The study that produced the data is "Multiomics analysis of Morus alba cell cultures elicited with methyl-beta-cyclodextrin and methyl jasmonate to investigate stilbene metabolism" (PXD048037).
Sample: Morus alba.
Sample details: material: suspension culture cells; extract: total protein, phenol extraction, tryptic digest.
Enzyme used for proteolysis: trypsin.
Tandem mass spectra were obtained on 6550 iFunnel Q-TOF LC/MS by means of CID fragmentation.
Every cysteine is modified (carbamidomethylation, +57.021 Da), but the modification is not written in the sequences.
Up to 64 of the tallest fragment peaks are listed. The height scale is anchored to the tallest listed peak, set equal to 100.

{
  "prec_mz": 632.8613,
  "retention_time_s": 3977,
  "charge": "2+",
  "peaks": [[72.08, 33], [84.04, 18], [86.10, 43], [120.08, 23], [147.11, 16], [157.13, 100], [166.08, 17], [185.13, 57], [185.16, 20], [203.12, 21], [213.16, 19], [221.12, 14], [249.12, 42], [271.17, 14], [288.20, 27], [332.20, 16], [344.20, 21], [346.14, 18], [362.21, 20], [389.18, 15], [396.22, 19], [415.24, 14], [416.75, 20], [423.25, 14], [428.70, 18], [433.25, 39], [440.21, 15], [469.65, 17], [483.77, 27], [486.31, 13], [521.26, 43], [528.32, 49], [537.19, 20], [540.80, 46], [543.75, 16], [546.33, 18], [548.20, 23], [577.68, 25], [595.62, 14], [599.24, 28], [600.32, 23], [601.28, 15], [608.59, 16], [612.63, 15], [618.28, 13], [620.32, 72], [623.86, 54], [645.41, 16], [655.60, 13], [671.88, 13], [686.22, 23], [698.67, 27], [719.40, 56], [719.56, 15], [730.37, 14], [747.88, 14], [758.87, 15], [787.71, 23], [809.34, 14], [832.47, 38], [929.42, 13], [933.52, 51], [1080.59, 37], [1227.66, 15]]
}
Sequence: ALFTIVVSGTEK
Confidence in the match: very high, 99%
Modified residues: none
Precursor mass error: +0.5 ppm
Share of listed intensity explained: 54%
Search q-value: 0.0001
From protein: ACT domain-containing protein (L484_011796, W9S3U2)
Measured neutral mass: 1263.708 Da
Matched peaks: 72.08 imm(V); 86.10 imm(L/I); 120.08 imm(F); 147.11 y1; 157.13 a2; 185.13 b2; 213.16 internal-IV; 249.12 internal-FT; 332.20 b3; 415.24 b4-H2O; 416.75 y8++; 433.25 b4; 521.26 y5; 528.32 b5-H2O; 540.80 y10++; 546.33 b5; 620.32 y6; 623.86 precursor-H2O++; 719.40 y7; 832.47 y8; 933.52 y9; 1080.59 y10